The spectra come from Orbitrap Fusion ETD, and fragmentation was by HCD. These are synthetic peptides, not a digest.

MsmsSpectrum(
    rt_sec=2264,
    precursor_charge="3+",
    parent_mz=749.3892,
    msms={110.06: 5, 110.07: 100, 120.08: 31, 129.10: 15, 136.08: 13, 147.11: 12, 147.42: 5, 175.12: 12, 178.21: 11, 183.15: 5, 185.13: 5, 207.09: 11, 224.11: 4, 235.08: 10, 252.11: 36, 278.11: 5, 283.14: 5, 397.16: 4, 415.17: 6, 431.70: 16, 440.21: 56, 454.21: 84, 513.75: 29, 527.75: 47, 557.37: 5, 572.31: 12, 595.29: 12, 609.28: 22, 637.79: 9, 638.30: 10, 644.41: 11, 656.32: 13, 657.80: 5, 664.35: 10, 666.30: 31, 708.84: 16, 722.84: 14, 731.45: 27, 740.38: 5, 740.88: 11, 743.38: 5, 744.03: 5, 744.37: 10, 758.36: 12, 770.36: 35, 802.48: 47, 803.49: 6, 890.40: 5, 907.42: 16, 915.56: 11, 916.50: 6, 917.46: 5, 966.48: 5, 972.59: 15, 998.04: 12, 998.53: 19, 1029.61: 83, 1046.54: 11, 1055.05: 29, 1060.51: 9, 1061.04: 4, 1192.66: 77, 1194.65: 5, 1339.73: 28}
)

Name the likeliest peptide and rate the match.
HNYLQNHFYGGLASSALVVR
Confidence: 99%
Runners-up: -

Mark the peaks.
175.12 = y_1+ | 557.37 = y_5+ | 644.41 = y_6+ | 731.45 = y_7+ | 802.48 = y_8+ | 915.56 = y_9+ | 972.59 = y_10+ | 1029.61 = y_11+ | 1192.66 = y_12+ | 1339.73 = y_13+ | 916.50 = y_17++ | 998.04 = y_18++ | 1055.05 = y_19++ | 252.11 = b_2+ | 415.17 = b_3+ | 656.32 = b_5+ | 770.36 = b_6+ | 907.42 = b_7+ | 454.21 = b_7++ | 527.75 = b_8++ | 609.28 = b_9++ | 637.79 = b_10++ | 666.30 = b_11++ | 722.84 = b_12++ | 758.36 = b_13++ | 1046.54 = y_19-NH3++ | 235.08 = b_2-NH3+ | 397.16 = b_3-H2O+ | 638.30 = b_5-H2O+ | 890.40 = b_7-NH3+ | 224.11 = a_2+ | 743.38 = precursor-H2O+++ | 185.13 = internal-LA | 278.11 = internal-NY | 110.07 = imm. H | 120.08 = imm. F | 136.08 = imm. Y | 803.49 = y_8+ isotope | 998.53 = y_18++ isotope

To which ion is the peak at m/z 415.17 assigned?
m/z 415.17 corresponds to b_3+, i.e. the first 3 residues (HNY), charge 1+.

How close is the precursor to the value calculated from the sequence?
Calc. m/z 749.3870, error +2.9 ppm.

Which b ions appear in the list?
b2, b3, b5, b6, b7, b8, b9, b10, b11, b12 and b13.

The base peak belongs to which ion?
The signal at m/z 110.07 corresponds to imm. H, namely the immonium ion of histidine.